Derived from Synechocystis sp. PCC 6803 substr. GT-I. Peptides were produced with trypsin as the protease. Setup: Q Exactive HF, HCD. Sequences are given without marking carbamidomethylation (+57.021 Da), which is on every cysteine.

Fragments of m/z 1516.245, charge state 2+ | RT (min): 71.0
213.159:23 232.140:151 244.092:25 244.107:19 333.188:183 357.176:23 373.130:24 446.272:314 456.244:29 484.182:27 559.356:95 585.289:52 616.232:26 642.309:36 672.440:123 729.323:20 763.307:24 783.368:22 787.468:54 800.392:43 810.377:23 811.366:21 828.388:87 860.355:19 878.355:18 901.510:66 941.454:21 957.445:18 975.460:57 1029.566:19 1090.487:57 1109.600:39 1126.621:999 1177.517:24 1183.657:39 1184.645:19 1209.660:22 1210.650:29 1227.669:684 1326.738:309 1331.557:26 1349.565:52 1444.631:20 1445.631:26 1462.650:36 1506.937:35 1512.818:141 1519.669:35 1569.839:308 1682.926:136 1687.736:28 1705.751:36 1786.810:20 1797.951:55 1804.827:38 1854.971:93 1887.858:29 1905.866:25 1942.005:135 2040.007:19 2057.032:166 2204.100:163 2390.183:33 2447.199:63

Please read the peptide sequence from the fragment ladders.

Converting the precursor at m/z 1516.245 (2+) to neutral mass gives 3030.475 Da.

From a start of water plus a proton (19.018), the y ions read from the C-terminal end:
y2 232.140: +213.122 = a gap, perhaps G + R, or N + V
y3 333.188: +101.048 = T
y4 446.272: +113.084 = L/I
y5 559.356: +113.084 = L/I
y6 672.440: +113.084 = L/I
y7 787.468: +115.028 = D
y8 901.510: +114.042 = N
y9 1029.566: +128.056 = Q
y10 1126.621: +97.055 = P
y11 1227.669: +101.048 = T
y12 1326.738: +99.069 = V
y13 1512.818: +186.080 = W
y14 1569.839: +57.021 = G
y15 1682.926: +113.087 = L/I
y16 1797.951: +115.025 = D
y17 1854.971: +57.020 = G
y18 1942.005: +87.034 = S
y19 2057.032: +115.027 = D
y20 2204.100: +147.068 = F
y21 2390.183: +186.083 = W
y22 2447.199: +57.016 = G
From the last y ion up to MH+: 584.28 = a gap, left open

b series | from N-terminus | start H+ (1.007):
b2 213.159: +212.152 = a gap, perhaps L/I + V
b4 456.244: +243.085 = a gap, perhaps D + Q, or E + N, or G + W
b5 585.289: +129.045 = E
b6 642.309: +57.020 = G
b7 828.388: +186.079 = W
b8 975.460: +147.072 = F
b9 1090.487: +115.027 = D
b10 1177.517: +87.030 = S
b12 1349.565: +172.048 = a gap, perhaps D + G
b13 1462.650: +113.085 = L/I
b14 1519.669: +57.019 = G
b15 1705.751: +186.082 = W
b16 1804.827: +99.076 = V
b17 1905.866: +101.039 = T

The steps fix {212.152}{243.085}EGWFDSGDLGWVTPQNDLLLT{213.122}, where a mass stands for residues that they leave open. Each L may be isoleucine.

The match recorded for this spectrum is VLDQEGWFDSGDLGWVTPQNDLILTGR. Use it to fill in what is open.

VL weighs 212.152, for the gap of 212.152.
DQ weighs 243.086, for the gap of 243.085.
GR weighs 213.123, for the gap of 213.122.
Whole peptide: calculated 3030.472 Da, measured 3030.475.

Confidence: 0.99
Identified fragments: 232.140 y2, 333.188 y3, 446.272 y4, 559.356 y5, 672.440 y6, 787.468 y7, 901.510 y8, 1029.566 y9, 1126.621 y10, 1227.669 y11, 1326.738 y12, 1512.818 y13, 1569.839 y14, 1682.926 y15, 1797.951 y16, 1854.971 y17, 1942.005 y18, 2057.032 y19, 2204.100 y20, 2390.183 y21, 2447.199 y22, 213.159 b2, 456.244 b4, 585.289 b5, 642.309 b6, 828.388 b7, 975.460 b8, 1090.487 b9, 1177.517 b10, 1349.565 b12, 1462.650 b13, 1519.669 b14, 1705.751 b15, 1804.827 b16, 1905.866 b17, 1109.600 y10-NH3, 1209.660 y11-H2O, 1210.650 y11-NH3, 2040.007 y19-NH3, 810.377 b7-H2O, 811.366 b7-NH3, 957.445 b8-H2O, 1331.557 b12-H2O, 1444.631 b13-H2O, 1445.631 b13-NH3, 1687.736 b15-H2O, 1786.810 b16-H2O, 1887.858 b17-H2O, 800.392 a7, 244.092 DQ internal, 244.107 GW internal, 357.176 LDQ internal